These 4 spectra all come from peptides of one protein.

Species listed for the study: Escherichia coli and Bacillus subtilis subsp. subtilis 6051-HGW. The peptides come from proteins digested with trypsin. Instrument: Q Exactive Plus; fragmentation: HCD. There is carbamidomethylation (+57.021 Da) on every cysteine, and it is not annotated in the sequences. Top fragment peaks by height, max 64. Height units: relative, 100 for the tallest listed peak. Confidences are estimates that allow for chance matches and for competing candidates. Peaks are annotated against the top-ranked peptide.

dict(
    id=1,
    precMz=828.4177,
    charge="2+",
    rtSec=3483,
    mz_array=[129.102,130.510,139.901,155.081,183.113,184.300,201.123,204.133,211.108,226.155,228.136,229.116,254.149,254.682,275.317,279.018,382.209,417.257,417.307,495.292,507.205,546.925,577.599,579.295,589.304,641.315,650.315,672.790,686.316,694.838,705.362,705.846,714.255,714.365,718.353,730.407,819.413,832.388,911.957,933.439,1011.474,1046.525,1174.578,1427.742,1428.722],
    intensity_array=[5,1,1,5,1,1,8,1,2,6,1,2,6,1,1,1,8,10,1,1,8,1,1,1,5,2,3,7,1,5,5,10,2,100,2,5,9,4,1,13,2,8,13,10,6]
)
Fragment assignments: y3 +NRK 417.257; y5 +GD 589.304; y6 +E 718.353; y7 +N 832.388; y8 +T 933.439; y9 +L 1046.525; y10 +Q 1174.578; y13 +PGV 1427.742; y13²⁺ 714.365; b2 +EV 229.116; y1-H2O 129.102; y13-H2O²⁺ 705.362; y13-NH3²⁺ 705.846; b2-H2O 211.108; a2 201.123; prec-H2O²⁺ 819.413; PG internal 155.081; VQ internal 228.136; VPG internal 254.149; PGVQ internal 382.209; PGVQL internal 495.292
Matches:
* EVPGVQLTNEGDNRK: 0.99

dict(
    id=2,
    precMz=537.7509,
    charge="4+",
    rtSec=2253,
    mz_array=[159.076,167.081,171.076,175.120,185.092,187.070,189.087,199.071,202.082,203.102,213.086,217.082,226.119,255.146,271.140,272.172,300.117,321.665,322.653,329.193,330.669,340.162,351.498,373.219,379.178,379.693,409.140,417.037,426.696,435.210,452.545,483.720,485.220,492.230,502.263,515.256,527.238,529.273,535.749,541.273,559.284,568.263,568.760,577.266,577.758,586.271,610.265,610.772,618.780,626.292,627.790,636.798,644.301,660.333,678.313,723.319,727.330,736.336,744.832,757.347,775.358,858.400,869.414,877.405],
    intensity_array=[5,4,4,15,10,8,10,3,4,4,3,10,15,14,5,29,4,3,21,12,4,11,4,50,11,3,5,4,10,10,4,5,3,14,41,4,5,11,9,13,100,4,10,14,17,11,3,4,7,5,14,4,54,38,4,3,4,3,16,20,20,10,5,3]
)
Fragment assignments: y1 +R 175.120; y2 +P 272.172; y3 +T 373.219; y4 +E 502.263; y5 +G 559.284; y6 +T 660.333; y6²⁺ 330.669; y7 +D 775.358; b4 529.273; b5 +D 644.301; b5²⁺ 322.653; b7 +PQ 869.414; b7²⁺ 435.210; b8²⁺ +N 492.230; b9²⁺ +S 535.749; b10²⁺ +T 586.271; b11²⁺ +T 636.798; b13²⁺ +TD 744.832; y2-NH3 255.146; y5-H2O 541.273; y5-H2O²⁺ 271.140; y6-H2O²⁺ 321.665; y7-H2O 757.347; y7-H2O²⁺ 379.178; y8-H2O 858.400; b5-H2O 626.292; b7-NH3²⁺ 426.696; b8-NH3²⁺ 483.720; b9-NH3²⁺ 527.238; b10-H2O²⁺ 577.266; b10-NH3²⁺ 577.758; b11-H2O²⁺ 627.790; b12-H2O²⁺ 678.313; TG internal 159.076; ST-H2O internal 171.076; DP-CO internal 185.092; GE internal 187.070; ST internal 189.087; TD-H2O internal 199.071; NS internal 202.082; TT internal 203.102; DP internal 213.086; TD internal 217.082; PQ internal 226.119; PQN internal 340.162
Matches:
* REKDDPQNSTTTDTGETPR: 0.99

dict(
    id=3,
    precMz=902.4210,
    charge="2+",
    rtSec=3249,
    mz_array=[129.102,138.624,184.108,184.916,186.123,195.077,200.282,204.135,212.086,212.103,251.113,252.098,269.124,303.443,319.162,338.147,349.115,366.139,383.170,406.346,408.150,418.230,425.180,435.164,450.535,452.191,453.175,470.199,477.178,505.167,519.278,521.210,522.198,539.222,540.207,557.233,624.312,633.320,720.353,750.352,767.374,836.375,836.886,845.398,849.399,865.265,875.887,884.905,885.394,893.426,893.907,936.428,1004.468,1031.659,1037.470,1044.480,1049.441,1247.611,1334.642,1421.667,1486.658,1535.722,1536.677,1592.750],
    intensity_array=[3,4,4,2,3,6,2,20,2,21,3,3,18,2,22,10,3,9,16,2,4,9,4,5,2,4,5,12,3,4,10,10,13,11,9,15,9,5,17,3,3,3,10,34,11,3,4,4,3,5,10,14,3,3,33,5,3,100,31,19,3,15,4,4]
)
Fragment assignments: y2 +GK 204.135; y3 +D 319.162; y4 +V 418.230; y5 +T 519.278; y6 +N 633.320; y7 +S 720.353; y8 +E 849.399; y9 +S 936.428; y10 +T 1037.470; y12 +PI 1247.611; y12²⁺ 624.312; y13 +S 1334.642; y14 +S 1421.667; y15 +N 1535.722; y16 +G 1592.750; y17²⁺ +P 845.398; b2 +NP 212.103; b3 +G 269.124; b4 +N 383.170; b5 +S 470.199; b6 +S 557.233; b8 +PI 767.374; y1-H2O 129.102; y2-H2O 186.123; y17-NH3²⁺ 836.886; b2-NH3 195.077; b3-H2O 251.113; b3-NH3 252.098; b4-NH3 366.139; b5-H2O 452.191; b5-NH3 453.175; b6-H2O 539.222; b6-NH3 540.207; b8-NH3 750.352; a2 184.108; prec-H2O²⁺ 893.426; prec-NH3²⁺ 893.907
Matches:
* NPGNSSPITSESNTVDGK: 0.99

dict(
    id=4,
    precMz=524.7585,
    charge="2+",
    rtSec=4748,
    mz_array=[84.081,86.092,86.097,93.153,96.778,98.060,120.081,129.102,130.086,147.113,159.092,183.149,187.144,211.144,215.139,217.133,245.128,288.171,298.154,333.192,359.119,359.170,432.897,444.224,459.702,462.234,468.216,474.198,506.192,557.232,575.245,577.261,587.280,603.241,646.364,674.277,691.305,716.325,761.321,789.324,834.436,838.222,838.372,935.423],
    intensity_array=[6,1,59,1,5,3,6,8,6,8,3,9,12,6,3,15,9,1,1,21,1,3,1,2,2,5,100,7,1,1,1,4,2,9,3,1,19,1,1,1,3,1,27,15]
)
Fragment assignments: y1 +K 147.113; y2 +W 333.192; y3 +E 462.234; y4 +D 577.261; y5 +N 691.305; y6 +F 838.372; y7 +P 935.423; y7²⁺ 468.216; b2 +IP 211.144; b5 +FND 587.280; b6 +E 716.325; y1-H2O 129.102; y1-NH3 130.086; y3-H2O 444.224; y5-NH3 674.277; y7-NH3²⁺ 459.702; a2 183.149; PF-CO internal 217.133; PF internal 245.128; NDE internal 359.119; PFN internal 359.170; PFND internal 474.198; FNDE internal 506.192; PFNDE internal 603.241; PFNDEW internal 789.324; imm. K-NH3 84.081; imm. L/I 86.097; imm. F 120.081; imm. W 159.092
Matches:
* IPFNDEWK: 0.99

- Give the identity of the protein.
  Colicin I receptor (cirA, P17315, Escherichia coli).

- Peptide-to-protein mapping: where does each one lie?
  EVPGVQLTNEGDNRK (73-87), REKDDPQNSTTTDTGETPR (210-228), NPGNSSPITSESNTVDGK (303-320), IPFNDEWK (537-544).

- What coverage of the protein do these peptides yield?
  They account for 60 of the protein's 663 residues (9%).